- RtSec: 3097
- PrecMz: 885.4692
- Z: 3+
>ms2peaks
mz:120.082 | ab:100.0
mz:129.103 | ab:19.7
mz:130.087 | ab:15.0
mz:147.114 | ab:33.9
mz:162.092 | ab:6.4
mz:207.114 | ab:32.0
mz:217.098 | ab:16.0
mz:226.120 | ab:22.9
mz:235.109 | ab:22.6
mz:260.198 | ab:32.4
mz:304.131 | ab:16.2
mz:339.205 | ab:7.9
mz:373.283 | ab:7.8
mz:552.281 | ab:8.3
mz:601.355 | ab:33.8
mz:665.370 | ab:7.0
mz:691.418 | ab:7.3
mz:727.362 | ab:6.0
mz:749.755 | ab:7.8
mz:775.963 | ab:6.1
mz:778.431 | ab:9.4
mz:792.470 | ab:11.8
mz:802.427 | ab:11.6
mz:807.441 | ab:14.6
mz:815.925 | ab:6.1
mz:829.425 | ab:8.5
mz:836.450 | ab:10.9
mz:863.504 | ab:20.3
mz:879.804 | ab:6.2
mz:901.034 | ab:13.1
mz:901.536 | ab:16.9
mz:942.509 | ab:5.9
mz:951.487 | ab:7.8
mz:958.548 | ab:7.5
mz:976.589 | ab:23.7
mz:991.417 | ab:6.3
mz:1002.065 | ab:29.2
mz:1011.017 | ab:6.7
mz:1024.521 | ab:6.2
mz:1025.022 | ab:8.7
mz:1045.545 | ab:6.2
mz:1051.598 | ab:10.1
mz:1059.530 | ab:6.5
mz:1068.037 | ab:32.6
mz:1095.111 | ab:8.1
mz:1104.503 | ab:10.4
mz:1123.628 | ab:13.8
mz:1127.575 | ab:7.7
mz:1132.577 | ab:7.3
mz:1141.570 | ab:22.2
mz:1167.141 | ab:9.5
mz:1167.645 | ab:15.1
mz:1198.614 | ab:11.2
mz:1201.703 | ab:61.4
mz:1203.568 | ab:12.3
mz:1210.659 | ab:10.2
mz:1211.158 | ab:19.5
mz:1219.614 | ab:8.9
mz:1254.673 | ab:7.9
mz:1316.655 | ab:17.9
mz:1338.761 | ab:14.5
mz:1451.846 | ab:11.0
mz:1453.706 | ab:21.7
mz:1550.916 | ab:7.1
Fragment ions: immonium F (120.082), y1-H2O (129.103), y1-NH3 (130.087), y1 (147.114), a2 (207.114), b2-H2O (217.098), internal-PQ (226.120), b2 (235.109), y2 (260.198), b3-H2O (304.131), internal-PQL (339.205), y3 (373.283), y11 2+ (601.355), y6 (691.418), b14 2+ (727.362), y14 2+ (775.963), y22 3+ (778.431), y7 (792.470), y23 3+ (807.441), y24 3+ (836.450), y8 (863.504), p-NH3 3+ (879.804), y16 2+ (901.034), y16 2+ M+1 (901.536), y17 2+ (958.548), y9 (976.589), b10 (991.417), y18 2+ (1002.065), b20 2+ (1011.017), y19 2+ (1051.598), b21-NH3 2+ (1059.530), b21 2+ (1068.037), y20 2+ (1095.111), b11 (1104.503), y21 2+ (1123.628), b22 2+ (1141.570), y22 2+ (1167.141), y22 2+ M+1 (1167.645), y11 (1201.703), b12 (1203.568), y23 2+ (1210.659), y23 2+ M+1 (1211.158), b13 (1316.655), y12 (1338.761), y13 (1451.846), b14 (1453.706), y14 (1550.916)
Matches: {"FSSSGSVSDHLVLHPQLATGNFIIK": "almost certain, 99%"}
Formula: C120H188N32O36 | Calculated monoisotopic mass: 2653.3864 Da | Precursor error: -0.2 ppm | Cleavages seen: 23 of 24 | Stretches of unproven order: P15-Q16

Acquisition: Cleavage enzyme: trypsin. Fragment spectra were generated by HCD and measured on Orbitrap Exploris 480.